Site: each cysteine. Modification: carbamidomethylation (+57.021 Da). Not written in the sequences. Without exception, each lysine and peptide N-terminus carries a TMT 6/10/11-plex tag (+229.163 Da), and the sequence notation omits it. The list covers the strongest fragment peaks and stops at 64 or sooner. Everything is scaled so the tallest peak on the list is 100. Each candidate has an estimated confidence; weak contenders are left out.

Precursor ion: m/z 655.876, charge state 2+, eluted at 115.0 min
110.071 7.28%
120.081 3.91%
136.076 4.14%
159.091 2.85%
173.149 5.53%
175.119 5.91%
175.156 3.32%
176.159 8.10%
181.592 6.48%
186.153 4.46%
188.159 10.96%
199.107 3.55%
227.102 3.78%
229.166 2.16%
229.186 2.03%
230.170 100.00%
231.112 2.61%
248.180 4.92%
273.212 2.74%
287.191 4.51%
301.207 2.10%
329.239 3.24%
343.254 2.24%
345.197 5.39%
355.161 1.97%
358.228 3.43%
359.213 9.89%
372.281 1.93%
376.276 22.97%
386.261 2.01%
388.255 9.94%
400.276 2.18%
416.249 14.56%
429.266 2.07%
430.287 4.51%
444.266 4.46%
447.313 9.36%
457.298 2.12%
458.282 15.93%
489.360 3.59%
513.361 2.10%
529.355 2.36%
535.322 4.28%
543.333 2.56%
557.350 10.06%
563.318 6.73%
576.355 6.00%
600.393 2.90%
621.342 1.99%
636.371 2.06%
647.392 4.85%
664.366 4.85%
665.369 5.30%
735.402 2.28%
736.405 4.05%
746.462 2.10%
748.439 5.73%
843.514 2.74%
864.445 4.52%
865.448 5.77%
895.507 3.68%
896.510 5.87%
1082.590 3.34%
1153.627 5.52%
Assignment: WFTAEAK 99%
PTMs: only the fixed ones | Formula: C57[13C]8H97N11[15N]2O15 | Calculated monoisotopic mass: 1309.7436 Da | Backbone bonds with an ion: 6 of 6 | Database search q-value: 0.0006 | From protein: Signal transducer and activator of transcription 2 (STAT2, O02799) | Taxon: Sus scrofa | Precursor neutral mass: 1309.737 Da | Residues the ladder does not order: none
Annotation:
- F immonium, 120.081
- W immonium, 159.091
- whole tag, 230.170
- y1, 376.276
- a1, 388.255
- b1, 416.249
- y2-NH3, 430.287
- y2, 447.313
- a2, 535.322
- b2, 563.318
- y3, 576.355
- a3, 636.371
- y4, 647.392
- b3, 664.366
- b4, 735.402
- y5, 748.439
- b5, 864.445
- y6, 895.507

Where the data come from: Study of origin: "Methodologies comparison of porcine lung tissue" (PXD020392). Organism(s): Sus scrofa domesticus. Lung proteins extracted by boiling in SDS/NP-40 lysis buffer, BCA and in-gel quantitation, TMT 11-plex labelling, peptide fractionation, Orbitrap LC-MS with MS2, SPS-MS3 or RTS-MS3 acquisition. Conditions of this sample: material: lung tissue; tmt mix: control and hydrogen sulfide inhalation lung samples; fraction: fraction 4. The digestion used trypsin. Measured on Orbitrap Fusion Lumos (HCD).